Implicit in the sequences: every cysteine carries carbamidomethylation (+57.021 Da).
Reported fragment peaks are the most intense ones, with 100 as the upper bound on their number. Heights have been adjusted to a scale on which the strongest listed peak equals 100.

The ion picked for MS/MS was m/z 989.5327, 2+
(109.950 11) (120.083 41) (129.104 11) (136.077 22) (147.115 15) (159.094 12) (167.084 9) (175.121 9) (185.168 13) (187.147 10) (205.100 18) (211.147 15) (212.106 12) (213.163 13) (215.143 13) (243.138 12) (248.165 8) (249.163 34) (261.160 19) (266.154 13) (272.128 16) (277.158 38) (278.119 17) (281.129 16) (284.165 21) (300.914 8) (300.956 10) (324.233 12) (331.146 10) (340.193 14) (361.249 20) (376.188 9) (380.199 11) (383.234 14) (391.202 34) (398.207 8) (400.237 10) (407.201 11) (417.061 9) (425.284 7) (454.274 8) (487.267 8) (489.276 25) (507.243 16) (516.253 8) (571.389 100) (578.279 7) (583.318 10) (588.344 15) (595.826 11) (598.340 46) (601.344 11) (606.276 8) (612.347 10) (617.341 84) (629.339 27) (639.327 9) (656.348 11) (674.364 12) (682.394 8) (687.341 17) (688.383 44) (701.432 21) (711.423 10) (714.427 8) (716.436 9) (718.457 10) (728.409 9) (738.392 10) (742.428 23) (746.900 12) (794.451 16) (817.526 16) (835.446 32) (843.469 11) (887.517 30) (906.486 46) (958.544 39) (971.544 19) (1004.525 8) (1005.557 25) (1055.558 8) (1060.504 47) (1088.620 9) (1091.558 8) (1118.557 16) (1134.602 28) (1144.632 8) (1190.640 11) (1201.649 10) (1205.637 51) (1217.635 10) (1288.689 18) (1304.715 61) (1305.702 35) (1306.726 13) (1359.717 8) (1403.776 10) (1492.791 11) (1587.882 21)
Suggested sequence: LYNPSVVAEVAFAPIEMK (confidence 99%)
Formula: C92H144N20O26S
Calculated mass: 1977.0281 Da
Error: +11.5 ppm
Explained intensity: 38%
Backbone bonds with an ion: 13 of 17
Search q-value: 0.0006
Species: Carnobacterium maltaromaticum
Order not shown by the fragments: L1-Y2, P4-S5, P14-I15, E16-M17
Assignments:
imm F	120.083
y1-H2O	129.104
imm Y	136.077
y1	147.115
a2	249.163
internal PSV-H2O	266.154
b2	277.158
internal PSV	284.165
internal PIE	340.193
internal PSVV	383.234
b3	391.202
internal NPSV	398.207
y3	407.201
internal PSVVA	454.274
internal PSVVAE	583.318
y5	617.341
b6-H2O	656.348
b6	674.364
y6	688.383
y7	835.446
y8	906.486
y9	1005.557
b10-NH3	1055.558
y10	1134.602
y11	1205.637
y12	1304.715
y13	1403.776

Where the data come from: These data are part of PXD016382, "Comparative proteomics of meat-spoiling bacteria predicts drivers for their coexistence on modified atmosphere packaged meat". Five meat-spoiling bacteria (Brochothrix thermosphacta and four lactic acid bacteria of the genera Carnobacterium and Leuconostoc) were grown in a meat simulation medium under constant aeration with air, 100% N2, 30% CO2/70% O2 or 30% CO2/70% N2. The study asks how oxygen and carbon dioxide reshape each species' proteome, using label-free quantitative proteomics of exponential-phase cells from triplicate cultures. Conditions of this sample: material: bacterial cells; medium: meat simulation medium; time: exponential growth phase. Enzymatic digestion was performed using trypsin. Fragmentation by HCD; spectra measured on Q Exactive HF-X.